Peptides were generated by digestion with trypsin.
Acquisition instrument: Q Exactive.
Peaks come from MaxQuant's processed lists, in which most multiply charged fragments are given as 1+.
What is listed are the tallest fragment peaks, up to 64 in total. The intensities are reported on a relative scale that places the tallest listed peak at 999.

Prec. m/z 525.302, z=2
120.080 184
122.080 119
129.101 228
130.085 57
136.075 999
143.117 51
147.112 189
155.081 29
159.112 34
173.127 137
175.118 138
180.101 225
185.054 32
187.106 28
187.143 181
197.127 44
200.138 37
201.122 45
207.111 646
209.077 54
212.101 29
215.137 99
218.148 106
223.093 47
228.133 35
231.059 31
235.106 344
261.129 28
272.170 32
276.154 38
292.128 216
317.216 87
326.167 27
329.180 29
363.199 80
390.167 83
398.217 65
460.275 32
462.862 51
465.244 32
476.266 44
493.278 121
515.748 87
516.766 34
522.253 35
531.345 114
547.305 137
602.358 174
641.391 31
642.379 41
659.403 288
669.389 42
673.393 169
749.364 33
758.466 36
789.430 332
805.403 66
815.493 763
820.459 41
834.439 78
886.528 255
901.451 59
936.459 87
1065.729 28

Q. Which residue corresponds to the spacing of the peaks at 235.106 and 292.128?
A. Spacing 57.022 -> glycine (G), residue mass 57.021.

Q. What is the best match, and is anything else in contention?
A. YAGVQTLVAK, very high, 99%

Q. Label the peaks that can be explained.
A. Imm-Y = 136.075, y8 = 815.493, a2 = 207.111, b2 = 235.106, y6 = 659.403, y9 = 886.528, y1-H2O = 129.101, b3 = 292.128, y1 = 147.112, TL-CO internal = 187.143, y5 = 531.345, y2 = 218.148, TL internal = 215.137, y3 = 317.216, y1-NH3 = 130.085, y2-NH3 = 201.122, TL-H2O internal = 197.127, y6-NH3 = 642.379, y2-H2O = 200.138, y7 = 758.466, VQ internal = 228.133, y6-H2O = 641.391, VQT internal = 329.180

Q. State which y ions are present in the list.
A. y1, y2, y3, y5, y6, y7, y8 and y9.

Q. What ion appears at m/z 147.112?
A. m/z 147.112 corresponds to y1, i.e. the last residue (K), charge 1+.

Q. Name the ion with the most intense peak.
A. m/z 136.075 corresponds to Imm-Y, i.e. the immonium ion of tyrosine.

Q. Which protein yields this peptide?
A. Endoglucanase 19 (At4g11050, Q8L7I0), residues 281 to 290 (not unique: other genes encoding it, 9).